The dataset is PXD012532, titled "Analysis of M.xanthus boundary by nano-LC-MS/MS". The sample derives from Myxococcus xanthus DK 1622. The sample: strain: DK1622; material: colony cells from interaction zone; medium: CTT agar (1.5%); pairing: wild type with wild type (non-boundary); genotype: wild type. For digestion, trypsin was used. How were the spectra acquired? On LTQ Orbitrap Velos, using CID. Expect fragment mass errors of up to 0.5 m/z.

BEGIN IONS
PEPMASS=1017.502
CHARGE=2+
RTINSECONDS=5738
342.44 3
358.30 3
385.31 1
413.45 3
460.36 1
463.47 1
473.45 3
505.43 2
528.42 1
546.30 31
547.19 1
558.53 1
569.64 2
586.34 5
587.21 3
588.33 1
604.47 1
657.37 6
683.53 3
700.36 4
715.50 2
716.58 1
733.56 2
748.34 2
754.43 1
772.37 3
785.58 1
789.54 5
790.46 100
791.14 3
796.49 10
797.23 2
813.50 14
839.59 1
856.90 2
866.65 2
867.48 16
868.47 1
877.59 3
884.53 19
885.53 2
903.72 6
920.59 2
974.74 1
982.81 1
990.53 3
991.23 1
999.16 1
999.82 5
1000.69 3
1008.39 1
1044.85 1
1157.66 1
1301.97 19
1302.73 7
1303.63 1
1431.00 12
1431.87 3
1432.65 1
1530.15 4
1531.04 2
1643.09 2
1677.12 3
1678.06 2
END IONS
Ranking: {"NGWFVEPTLIEGLDAGC(+57.02)R": 0.90}
Intensity explained: 23%
Source protein: 2-aminomuconic semialdehyde dehydrogenase (MXAN_0921, Q1DDU1)
Residues: 362-379
Taxon: Myxococcus xanthus
Observed mass: 2032.989 Da
Identified fragments:
  748.34 y7
  877.59 y8
  990.53 y9
  1301.97 y12
  1431.00 y13
  1530.15 y14
  1677.12 y15
  358.30 b3
  733.56 b6
  586.34 b5-H2O
  813.50 b7-NH3
  903.72 a8
  1431.87 y13 M+1
  1531.04 y14 M+1
  1678.06 y15 M+1